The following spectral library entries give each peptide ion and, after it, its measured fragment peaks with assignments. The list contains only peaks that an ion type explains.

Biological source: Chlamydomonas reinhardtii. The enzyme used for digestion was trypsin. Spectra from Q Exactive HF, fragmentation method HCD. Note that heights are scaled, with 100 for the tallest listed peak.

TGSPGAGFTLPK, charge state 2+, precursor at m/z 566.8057
120.0810	41	imm(F)
129.1023	25	y1-H2O
131.0817	16	a2
147.1129	25	y1
159.0765	83	b2
226.1192	16	int(PGA)
226.1542	20	y2-H2O
244.1657	100	y2
246.1084	21	b3
444.2534	92	y9++
662.3905	21	y6
733.4254	22	y7
790.4453	56	y8
887.4992	38	y9
Confidence: 99%

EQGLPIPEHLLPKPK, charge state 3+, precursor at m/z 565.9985
101.0713	18	imm(Q)
102.0552	20	a1
110.0717	89	imm(H)
129.1024	38	y1-H2O
130.0862	14	y1-NH3
147.1127	24	y1
226.1547	25	y2-H2O
240.0981	53	b2-H2O
244.1653	55	y2
258.1088	13	b2
268.1650	17	int(GLP)
297.1188	77	b3-H2O
315.1297	13	b3
364.1618	15	int(PEH)
416.7746	27	y7++
469.3145	27	y4
477.2471	9	int(IPEH)
520.8124	9	y9-H2O++
529.8210	100	y9++
582.3967	15	y5
590.3272	24	int(PEHLL)
634.8853	15	y11++
1058.6381	54	y9
Confidence: 99%

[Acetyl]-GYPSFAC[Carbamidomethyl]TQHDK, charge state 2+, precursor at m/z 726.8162
110.0716	8	imm(H)
120.0810	20	imm(F)
129.1026	18	y1-H2O
130.0861	9	y1-NH3
136.0757	100	imm(Y)
147.1125	8	y1
235.1072	7	a2
262.1389	8	y2
263.1040	7	b2
332.1563	9	a3
360.1547	6	b3
399.1995	13	y3
429.1773	11	b4-H2O
503.7253	8	y8++
509.2450	6	y4-H2O
527.2610	7	y4
595.7653	31	y10++
628.3019	9	y5
788.3348	21	y6
859.3689	27	y7
1006.4386	16	y8
1093.4711	29	y9
1190.5312	20	y10
Confidence: 99%

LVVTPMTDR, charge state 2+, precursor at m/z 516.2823
104.0536	5	imm(M)
158.0923	5	y1-NH3
175.1188	41	y1
185.1648	100	a2
213.1596	65	b2
310.1467	30	y5++
401.1995	5	y7-H2O++
522.2338	7	y4
602.2548	7	y5-NH3
619.2866	56	y5
720.3323	26	y6
801.3915	4	y7-H2O
819.4014	62	y7
Confidence: 99%